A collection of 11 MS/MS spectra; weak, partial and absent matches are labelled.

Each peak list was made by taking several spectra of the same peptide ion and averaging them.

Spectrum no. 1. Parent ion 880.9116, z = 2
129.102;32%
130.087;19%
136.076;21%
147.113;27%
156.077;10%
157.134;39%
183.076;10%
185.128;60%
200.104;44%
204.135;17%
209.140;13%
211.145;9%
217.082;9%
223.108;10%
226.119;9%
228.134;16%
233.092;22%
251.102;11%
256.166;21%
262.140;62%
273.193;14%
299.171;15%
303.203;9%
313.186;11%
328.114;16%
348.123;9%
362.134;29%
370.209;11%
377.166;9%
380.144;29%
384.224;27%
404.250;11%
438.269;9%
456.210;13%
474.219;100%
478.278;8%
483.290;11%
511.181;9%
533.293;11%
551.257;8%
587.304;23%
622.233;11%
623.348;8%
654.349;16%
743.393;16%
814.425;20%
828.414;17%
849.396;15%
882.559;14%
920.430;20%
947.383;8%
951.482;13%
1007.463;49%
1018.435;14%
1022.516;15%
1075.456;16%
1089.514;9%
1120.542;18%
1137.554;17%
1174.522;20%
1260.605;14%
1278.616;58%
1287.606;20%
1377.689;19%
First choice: YSEMLDAHAGVLPDDK - 99%
Explained intensity: 51% | Source protein: Sensor histidine kinase GlrK (glrK, P52101)
Peak labels:
147.11	y1
262.14	y2
377.17	y3
474.22	y4
587.30	y5
743.39	y7
814.43	y8
951.48	y9
1022.52	y10
1137.55	y11
251.10	b2
380.14	b3
511.18	b4
947.38	b8
1018.44	b9
1075.46	b10
1174.52	b11
1287.61	b12
129.10	y1-H2O
130.09	y1-NH3
456.21	y4-H2O
1120.54	y11-NH3
233.09	b2-H2O
362.13	b3-H2O
223.11	a2
211.15	LP internal
217.08	SE internal
228.13	AGV internal
328.11	PDD internal
348.12	SEM internal
136.08	immonium Y

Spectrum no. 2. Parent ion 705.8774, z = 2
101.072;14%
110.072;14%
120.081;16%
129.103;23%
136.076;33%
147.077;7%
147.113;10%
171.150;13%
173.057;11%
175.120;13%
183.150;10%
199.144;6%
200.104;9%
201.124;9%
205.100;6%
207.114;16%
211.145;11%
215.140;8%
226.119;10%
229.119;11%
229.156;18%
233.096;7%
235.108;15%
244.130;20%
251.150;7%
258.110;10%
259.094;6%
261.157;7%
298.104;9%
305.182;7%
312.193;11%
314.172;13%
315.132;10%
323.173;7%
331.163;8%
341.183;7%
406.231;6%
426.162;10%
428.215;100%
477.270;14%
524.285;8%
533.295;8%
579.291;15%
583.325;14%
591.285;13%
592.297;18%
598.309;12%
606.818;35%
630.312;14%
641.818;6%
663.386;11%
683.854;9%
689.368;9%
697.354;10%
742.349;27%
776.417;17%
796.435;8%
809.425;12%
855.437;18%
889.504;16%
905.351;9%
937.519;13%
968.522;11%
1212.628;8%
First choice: YASSILALN(deam)ATTGK - 99%
Explained intensity: 20% | Source protein: Quinoprotein glucose dehydrogenase (gcd, P15877)
Peak labels:
147.11	y1
305.18	y3
406.23	y4
477.27	y5
592.30	y6
776.42	y8
889.50	y9
235.11	b2
129.10	y1-H2O
207.11	a2
136.08	immonium Y

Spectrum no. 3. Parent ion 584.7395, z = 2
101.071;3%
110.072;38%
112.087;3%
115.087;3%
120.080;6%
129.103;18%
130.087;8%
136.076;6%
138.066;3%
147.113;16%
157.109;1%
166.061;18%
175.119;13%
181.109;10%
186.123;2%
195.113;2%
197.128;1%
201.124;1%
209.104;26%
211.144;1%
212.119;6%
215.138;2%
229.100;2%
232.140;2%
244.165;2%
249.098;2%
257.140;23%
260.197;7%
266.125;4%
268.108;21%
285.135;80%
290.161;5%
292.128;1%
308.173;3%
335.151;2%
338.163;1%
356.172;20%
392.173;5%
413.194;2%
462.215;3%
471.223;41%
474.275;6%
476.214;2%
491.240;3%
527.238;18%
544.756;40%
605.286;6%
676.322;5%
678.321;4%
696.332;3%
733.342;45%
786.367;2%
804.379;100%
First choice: FHAGANVGC(ph)GR - 99%
Explained intensity: 30% | Source protein: Large ribosomal subunit protein bL27 (rpmA, P0A7L8)
Peak labels:
175.12	y1
232.14	y2
285.14	b2
356.17	b3
413.19	b4
157.11	y1-H2O
338.16	b3-H2O
257.14	a2
266.13	HAG internal
110.07	immonium H
112.09	immonium R-NH3
120.08	immonium F

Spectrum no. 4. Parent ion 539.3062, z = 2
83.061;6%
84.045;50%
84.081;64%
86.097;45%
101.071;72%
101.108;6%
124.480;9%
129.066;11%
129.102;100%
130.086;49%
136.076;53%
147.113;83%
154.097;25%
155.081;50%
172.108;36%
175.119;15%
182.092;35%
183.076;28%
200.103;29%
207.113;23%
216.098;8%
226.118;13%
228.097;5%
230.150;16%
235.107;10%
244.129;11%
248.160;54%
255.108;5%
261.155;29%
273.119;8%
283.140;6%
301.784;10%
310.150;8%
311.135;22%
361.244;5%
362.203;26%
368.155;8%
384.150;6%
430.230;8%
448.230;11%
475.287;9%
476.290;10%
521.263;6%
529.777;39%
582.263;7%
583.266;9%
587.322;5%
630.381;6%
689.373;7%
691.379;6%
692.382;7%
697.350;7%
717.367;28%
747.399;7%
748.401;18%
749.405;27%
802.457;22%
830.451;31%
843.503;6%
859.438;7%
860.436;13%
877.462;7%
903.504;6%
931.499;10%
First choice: YAGRPTALTK - 99%
Explained intensity: 47% | Source protein: Tryptophan synthase beta chain (trpB, P0A879)
Peak labels:
147.11	y1
248.16	y2
361.24	y3
630.38	y6
843.50	y8
235.11	b2
448.23	b4
717.37	b7
830.45	b8
931.50	b9
129.10	y1-H2O
130.09	y1-NH3
230.15	y2-H2O
207.11	a2
689.37	a7
802.46	a8
903.50	a9
84.08	immonium K-NH3
86.10	immonium L/I
101.11	immonium K
136.08	immonium Y

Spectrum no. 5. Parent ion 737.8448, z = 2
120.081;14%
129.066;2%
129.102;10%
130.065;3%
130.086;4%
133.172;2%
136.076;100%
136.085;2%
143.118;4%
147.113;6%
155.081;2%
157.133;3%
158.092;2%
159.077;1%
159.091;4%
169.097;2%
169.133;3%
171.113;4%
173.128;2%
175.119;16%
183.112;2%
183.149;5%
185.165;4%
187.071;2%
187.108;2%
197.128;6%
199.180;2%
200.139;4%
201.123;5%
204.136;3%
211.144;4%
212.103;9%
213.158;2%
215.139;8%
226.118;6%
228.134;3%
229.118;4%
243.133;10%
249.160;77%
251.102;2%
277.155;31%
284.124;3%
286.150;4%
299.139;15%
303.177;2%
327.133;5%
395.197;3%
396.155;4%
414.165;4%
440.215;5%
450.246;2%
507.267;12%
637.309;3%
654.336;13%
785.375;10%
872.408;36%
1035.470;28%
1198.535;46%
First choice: YIYYSMFGFQR - 99%
Explained intensity: 75% | Source protein: Pyruvate dehydrogenase E1 component (aceE, P0AFG8)
Peak labels:
175.12	y1
303.18	y2
450.25	y3
507.27	y4
654.34	y5
785.38	y6
872.41	y7
1035.47	y8
1198.54	y9
277.16	b2
440.22	b3
158.09	y1-NH3
286.15	y2-NH3
637.31	y5-NH3
249.16	a2
251.10	YS internal
299.14	YY-CO internal
327.13	YY internal
396.16	YYS-H2O internal
414.17	YYS internal
120.08	immonium F
136.08	immonium Y

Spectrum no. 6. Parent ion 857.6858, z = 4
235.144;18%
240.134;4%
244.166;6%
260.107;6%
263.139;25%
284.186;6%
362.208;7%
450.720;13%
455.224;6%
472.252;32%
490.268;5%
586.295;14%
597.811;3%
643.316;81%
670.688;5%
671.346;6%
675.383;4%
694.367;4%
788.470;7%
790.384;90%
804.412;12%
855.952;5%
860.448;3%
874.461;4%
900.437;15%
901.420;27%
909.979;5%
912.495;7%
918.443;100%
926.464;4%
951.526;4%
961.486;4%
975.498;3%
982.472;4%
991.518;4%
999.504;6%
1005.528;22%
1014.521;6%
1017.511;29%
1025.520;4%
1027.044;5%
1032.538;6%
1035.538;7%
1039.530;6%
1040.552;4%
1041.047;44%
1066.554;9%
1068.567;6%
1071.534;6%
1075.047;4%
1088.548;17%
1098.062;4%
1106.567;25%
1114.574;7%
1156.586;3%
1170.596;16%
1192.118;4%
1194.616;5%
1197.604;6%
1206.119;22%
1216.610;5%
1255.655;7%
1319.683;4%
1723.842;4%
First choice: VYVQKGIYDQFVNRLGEAMQAVQFGNPAER - 99%
Explained intensity: 86% | Source protein: Lactaldehyde dehydrogenase (aldA, P25553)
Peak labels:
472.25	y4
586.30	y5
643.32	y6
790.38	y7
918.44	y8
1017.51	y9
1088.55	y10
1216.61	y11
263.14	b2
362.21	b3
490.27	b4
675.38	b6
788.47	b7
951.53	b8
1066.55	b9
1194.62	b10
597.81	b10 2+
671.35	b11 2+
855.95	b14 2+
912.50	b15 2+
1005.53	b17 2+
670.69	b17 3+
1041.05	b18 2+
694.37	b18 3+
1106.57	b19 2+
1170.60	b20 2+
1206.12	b21 2+
804.41	b21 3+
1255.66	b22 2+
1319.68	b23 2+
455.22	y4-NH3
900.44	y8-H2O
901.42	y8-NH3
450.72	y8-H2O 2+
999.50	y9-H2O
1032.54	b18-NH3 2+
1098.06	b19-NH3 2+
1197.60	b21-NH3 2+
235.14	a2
260.11	MQ internal

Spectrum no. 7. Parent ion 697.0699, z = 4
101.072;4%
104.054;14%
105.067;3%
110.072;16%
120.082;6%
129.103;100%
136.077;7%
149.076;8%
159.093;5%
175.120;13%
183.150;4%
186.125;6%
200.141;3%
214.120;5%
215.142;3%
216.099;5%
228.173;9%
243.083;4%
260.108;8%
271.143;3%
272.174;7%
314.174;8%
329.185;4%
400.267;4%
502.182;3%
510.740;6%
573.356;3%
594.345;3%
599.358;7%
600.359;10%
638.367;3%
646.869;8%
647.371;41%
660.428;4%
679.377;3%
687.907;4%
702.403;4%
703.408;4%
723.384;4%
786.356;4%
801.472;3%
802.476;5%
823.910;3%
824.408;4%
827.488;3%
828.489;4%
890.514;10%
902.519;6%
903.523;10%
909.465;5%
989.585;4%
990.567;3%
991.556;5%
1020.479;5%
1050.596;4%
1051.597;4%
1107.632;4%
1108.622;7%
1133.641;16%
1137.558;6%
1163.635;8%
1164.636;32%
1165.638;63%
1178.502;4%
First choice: YTHFDAGTHGFNAQTPMWEKYQR - 60%
Peak labels:
175.12	y1
594.35	y4
723.38	y5
909.47	y6
1137.56	y8
101.07	immonium Q
104.05	immonium M
110.07	immonium H
120.08	immonium F
136.08	immonium Y
159.09	immonium W

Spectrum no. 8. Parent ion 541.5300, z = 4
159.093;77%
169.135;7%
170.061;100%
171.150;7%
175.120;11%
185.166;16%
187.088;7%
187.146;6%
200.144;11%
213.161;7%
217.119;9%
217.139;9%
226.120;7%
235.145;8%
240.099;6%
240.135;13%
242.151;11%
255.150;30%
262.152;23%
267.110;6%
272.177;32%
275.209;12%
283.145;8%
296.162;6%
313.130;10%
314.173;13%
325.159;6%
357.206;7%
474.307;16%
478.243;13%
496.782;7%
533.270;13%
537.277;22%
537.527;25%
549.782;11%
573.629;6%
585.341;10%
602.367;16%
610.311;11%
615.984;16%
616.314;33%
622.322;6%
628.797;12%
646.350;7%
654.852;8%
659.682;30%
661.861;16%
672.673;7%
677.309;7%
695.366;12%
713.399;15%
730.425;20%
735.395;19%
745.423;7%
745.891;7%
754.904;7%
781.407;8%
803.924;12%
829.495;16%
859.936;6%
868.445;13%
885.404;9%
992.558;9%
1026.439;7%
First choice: WLQEHFSDKYVQQAQKK - 99%
Explained intensity: 43% | Source protein: Ribosomal RNA large subunit methyltransferase E (rlmE, P0C0R7)
Peak labels:
275.21	y2
474.31	y4
602.37	y5
730.43	y6
829.50	y7
992.56	y8
496.78	y8 2+
661.86	y11 2+
735.40	y12 2+
803.92	y13 2+
868.45	y14 2+
659.68	y16 3+
585.34	y5-NH3
713.40	y6-NH3
357.21	y6-NH3 2+
859.94	y14-NH3 2+
677.31	b5-NH3
1026.44	b8-NH3
272.18	a2
537.28	prec-NH3 4+
159.09	immonium W
537.53	prec-NH3 4+ M+1

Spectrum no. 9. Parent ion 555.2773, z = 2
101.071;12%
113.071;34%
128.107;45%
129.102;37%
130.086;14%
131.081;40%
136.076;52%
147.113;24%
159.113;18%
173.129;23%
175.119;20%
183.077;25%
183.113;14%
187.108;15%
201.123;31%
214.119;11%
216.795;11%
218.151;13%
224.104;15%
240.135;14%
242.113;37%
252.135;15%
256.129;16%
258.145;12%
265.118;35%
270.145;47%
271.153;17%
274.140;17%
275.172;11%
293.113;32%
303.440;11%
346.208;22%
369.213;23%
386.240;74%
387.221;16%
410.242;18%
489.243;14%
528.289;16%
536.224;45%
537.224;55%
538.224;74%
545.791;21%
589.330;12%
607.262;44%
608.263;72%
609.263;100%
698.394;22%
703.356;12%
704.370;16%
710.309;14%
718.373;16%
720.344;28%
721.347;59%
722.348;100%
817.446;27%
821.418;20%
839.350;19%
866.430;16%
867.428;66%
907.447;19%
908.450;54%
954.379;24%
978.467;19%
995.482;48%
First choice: YEVELQNSK - 90%
Explained intensity: 14% | Source protein: Probable outer membrane usher protein EcpC (ecpC, P77802)
Peak labels:
147.11	y1
589.33	y5
718.37	y6
817.45	y7
293.11	b2
129.10	y1-H2O
130.09	y1-NH3
265.12	a2
101.07	immonium Q
136.08	immonium Y

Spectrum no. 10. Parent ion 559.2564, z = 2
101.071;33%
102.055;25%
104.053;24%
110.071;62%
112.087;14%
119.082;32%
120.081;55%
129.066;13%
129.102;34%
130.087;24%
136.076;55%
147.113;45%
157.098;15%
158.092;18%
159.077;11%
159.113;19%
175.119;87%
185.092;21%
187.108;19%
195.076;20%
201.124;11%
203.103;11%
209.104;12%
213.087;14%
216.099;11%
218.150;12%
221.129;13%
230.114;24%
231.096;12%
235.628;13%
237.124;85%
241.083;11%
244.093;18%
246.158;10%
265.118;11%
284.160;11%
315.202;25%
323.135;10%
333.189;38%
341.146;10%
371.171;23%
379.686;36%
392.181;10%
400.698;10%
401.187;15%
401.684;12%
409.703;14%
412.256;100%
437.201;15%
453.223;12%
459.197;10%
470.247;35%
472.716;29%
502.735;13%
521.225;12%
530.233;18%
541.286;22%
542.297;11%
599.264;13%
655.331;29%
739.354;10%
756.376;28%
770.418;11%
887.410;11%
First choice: ETMTNAHSAR - 99%
Explained intensity: 32% | Source protein: Glucose-6-phosphate isomerase (pgi, P0A6T1)
Peak labels:
175.12	y1
246.16	y2
333.19	y3
470.25	y4
541.29	y5
655.33	y6
756.38	y7
887.41	y8
231.10	b2
158.09	y1-NH3
453.22	y4-NH3
739.35	y7-NH3
213.09	b2-H2O
102.06	a1
203.10	a2
104.05	immonium M
110.07	immonium H
112.09	immonium R-NH3
542.30	y5 M+1

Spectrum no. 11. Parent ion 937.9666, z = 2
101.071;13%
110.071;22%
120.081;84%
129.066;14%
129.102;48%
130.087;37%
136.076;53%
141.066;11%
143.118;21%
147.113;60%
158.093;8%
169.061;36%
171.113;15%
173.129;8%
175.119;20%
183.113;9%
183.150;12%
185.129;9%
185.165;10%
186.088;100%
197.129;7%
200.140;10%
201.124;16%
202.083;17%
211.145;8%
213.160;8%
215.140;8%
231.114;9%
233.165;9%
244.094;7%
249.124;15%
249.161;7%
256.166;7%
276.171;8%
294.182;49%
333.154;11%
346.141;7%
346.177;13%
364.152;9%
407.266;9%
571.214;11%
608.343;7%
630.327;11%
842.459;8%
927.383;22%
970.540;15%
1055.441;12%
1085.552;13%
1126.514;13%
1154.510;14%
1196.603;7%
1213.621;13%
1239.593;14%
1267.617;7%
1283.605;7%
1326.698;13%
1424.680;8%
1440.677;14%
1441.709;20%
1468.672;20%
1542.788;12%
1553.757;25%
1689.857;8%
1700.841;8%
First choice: GQFTDLQDQVISNLFK and a sodium ion in place of a proton (+21.982 Da), position not fixed by the fragments - 99%
Source protein: Putative acid--amine ligase YgiC (ygiC, P0ADT5)
Peak labels:
147.11	y1
294.18	y2
407.27	y3
608.34	y5
1213.62	y10
1326.70	y11
1542.79	y13
1689.86	y14
186.09	b2
333.15	b3
927.38	b8
1055.44	b9
1154.51	b10
1468.67	b13
129.10	y1-H2O
130.09	y1-NH3
276.17	y2-H2O
1196.60	y10-NH3
169.06	b2-NH3
158.09	a2
1126.51	a10
1440.68	a13
173.13	IS-CO internal
183.11	IS-H2O internal
185.17	VI-CO internal
201.12	IS internal
202.08	SN internal
213.16	VI internal
231.11	FT-H2O internal
249.12	FT internal
346.14	FTD-H2O internal
364.15	FTD internal
101.07	immonium Q
120.08	immonium F

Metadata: Sample: Escherichia coli. Dissociation method: HCD.